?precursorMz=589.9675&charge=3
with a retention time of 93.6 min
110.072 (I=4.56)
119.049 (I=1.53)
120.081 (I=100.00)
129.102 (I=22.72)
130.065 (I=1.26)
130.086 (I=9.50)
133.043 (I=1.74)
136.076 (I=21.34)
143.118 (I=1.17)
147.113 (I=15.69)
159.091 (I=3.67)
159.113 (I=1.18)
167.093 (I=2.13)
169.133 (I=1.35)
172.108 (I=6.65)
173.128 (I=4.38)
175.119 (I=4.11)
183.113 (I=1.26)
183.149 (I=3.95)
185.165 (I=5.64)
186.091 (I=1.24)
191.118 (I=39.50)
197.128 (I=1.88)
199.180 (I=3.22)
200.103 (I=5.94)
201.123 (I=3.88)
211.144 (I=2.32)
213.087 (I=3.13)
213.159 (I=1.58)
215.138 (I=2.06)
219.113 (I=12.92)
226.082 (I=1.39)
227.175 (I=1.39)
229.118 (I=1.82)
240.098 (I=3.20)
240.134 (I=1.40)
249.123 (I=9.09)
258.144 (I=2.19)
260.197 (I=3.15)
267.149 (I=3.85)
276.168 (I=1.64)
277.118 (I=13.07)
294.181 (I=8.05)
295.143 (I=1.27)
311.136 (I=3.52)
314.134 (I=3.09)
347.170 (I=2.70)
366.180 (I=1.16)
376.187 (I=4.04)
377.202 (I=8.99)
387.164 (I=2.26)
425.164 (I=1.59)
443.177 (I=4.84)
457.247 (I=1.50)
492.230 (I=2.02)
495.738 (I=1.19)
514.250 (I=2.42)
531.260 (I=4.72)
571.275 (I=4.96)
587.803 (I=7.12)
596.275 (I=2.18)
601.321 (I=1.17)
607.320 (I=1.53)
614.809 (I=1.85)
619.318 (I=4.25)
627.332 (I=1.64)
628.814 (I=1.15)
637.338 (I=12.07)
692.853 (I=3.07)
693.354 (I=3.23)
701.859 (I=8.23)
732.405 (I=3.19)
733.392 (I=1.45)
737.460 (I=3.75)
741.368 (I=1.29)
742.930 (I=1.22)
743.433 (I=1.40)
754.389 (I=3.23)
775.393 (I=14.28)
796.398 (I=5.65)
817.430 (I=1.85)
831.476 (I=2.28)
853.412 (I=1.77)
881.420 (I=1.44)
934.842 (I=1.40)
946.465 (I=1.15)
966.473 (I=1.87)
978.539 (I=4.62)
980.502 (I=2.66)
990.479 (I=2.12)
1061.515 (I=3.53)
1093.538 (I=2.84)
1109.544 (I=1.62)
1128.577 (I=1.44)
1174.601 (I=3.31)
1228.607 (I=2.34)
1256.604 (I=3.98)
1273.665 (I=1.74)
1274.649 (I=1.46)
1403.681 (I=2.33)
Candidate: AFFEVLAH(+57.02)PQNYFK
Reliability: 75%
Peak annotations:
| m/z | ion |
|---|---|
| 110.072 | imm H |
| 120.081 | imm F |
| 129.102 | y_1-H2O |
| 130.086 | y_1-NH3 |
| 136.076 | imm Y |
| 147.113 | y_1 |
| 185.165 | internal VL-CO |
| 191.118 | a_2 |
| 201.123 | internal EV-CO |
| 213.159 | internal VL |
| 219.113 | b_2 |
| 229.118 | internal EV |
| 249.123 | internal FE-CO |
| 267.149 | internal FF-CO |
| 276.168 | y_2-H2O |
| 277.118 | internal FE |
| 294.181 | y_2 |
| 295.143 | internal FF |
| 366.180 | b_3 |
| 376.187 | internal FEV |
| 457.247 | y_3 |
| 495.738 | y_7 2+ |
| 531.260 | y_8 2+ |
| 587.803 | y_9 2+ |
| 637.338 | y_10 2+ |
| 692.853 | y_11-H2O 2+ |
| 693.354 | y_11-H2O 2+ isotope |
| 701.859 | y_11 2+ |
| 775.393 | y_12 2+ |
| 796.398 | y_6 |
| 990.479 | y_7 |
| 1061.515 | y_8 |
| 1174.601 | y_9 |
| 1273.665 | y_10 |

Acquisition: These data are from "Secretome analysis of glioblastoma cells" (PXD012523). Sample source (organism): Homo sapiens. Sample conditions: strain: LN308 glioblastoma cell line; material: conditioned medium (secretome); medium: serum-free DMEM; extract: ethanol-precipitated proteins, tryptic digest. The proteins underwent trypsin digestion. Instrument = Q Exactive; fragmentation = HCD.